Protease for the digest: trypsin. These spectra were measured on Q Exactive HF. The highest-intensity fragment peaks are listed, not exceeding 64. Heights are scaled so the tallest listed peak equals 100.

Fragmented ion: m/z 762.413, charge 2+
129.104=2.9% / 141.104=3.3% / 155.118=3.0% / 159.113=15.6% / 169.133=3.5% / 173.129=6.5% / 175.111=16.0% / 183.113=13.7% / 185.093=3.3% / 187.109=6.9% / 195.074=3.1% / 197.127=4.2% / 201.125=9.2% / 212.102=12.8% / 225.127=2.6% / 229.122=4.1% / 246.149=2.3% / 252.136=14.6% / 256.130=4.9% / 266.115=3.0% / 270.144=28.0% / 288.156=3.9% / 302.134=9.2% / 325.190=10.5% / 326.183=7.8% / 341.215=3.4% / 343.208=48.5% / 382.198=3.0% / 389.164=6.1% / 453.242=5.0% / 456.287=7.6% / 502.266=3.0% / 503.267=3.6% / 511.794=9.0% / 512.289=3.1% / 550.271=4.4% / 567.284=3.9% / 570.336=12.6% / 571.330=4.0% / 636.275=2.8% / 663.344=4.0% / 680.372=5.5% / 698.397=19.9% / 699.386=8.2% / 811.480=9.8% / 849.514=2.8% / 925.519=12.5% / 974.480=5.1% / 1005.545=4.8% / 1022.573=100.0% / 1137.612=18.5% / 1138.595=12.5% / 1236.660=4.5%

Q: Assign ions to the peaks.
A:
1022.573  y9
343.208  y3
270.144  b3-H2O
698.397  y6
1137.612  y10
159.113  int SV-CO
183.113  b2-H2O
212.102  int PN
570.336  y5
925.519  y8
325.190  int PNL
811.480  y7
302.134  int SVD
201.125  b2
511.794  y9++
326.183  y3-NH3
456.287  y4
187.109  int SV
173.129  a2
389.164  int SSVD
680.372  int PNLQNI
1005.545  y9-NH3
1236.660  y11
288.156  b3

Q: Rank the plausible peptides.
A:
- LSSVDPNLQNIPAR: very high, 99%

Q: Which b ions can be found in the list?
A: b2 and b3.

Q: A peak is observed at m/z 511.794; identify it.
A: The signal at m/z 511.794 is annotated y9++: the last 9 residues (PNLQNIPAR), charge 2+.